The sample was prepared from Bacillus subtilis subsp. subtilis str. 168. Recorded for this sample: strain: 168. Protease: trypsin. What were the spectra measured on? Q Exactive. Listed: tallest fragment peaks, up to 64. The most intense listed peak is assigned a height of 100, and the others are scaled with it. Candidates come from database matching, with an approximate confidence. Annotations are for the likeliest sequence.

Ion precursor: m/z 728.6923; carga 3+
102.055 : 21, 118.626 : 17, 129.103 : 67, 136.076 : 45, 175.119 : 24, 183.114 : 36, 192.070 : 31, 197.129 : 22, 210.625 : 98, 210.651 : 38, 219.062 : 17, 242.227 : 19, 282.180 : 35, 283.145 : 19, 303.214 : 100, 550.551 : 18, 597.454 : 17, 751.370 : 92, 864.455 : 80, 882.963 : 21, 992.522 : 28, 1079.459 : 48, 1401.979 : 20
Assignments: no ion series assigned
Putative peptide: no peptide assigned
Precursor neutral mass: 2183.055 Da